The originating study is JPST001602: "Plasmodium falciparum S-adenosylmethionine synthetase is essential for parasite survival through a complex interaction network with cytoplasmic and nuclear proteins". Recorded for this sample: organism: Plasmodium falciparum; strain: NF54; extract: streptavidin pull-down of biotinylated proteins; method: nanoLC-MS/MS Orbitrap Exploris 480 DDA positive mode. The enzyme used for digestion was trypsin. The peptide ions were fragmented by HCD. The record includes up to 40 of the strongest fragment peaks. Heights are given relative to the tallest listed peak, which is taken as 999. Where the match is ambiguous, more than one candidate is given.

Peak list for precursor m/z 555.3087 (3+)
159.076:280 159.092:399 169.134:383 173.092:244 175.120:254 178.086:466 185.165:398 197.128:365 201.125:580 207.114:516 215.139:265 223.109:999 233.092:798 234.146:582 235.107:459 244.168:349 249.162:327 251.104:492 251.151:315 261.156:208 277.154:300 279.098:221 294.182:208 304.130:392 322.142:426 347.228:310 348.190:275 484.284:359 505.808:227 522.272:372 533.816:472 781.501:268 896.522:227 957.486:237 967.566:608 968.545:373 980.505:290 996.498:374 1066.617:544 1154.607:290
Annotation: {"internal SA": 159.076, "internal IS": 201.125, "internal AY-CO": 207.114, "y4-NH3^2": 215.139, "a2": 223.109, "b2-H2O": 233.092, "y2": 234.146, "internal AY": 235.107, "internal YL-CO": 249.162, "b2": 251.104, "internal YL": 277.154, "b3-H2O": 304.130, "b3": 322.142, "y3": 347.228, "y9^2": 484.284, "y10^2": 533.816, "y7": 781.501, "y8": 896.522, "y9": 967.566, "y10": 1066.617}
ID: YSAYLVADHVVVISK
Confidence: 99%
Molecular formula: C78H122N18O22
Backbone bonds with an ion: 8 of 14
Termini: one end was not made by the enzyme
Residues whose order the peaks leave open: Y1-S2, Y4-L5, H9-V12, S14-K15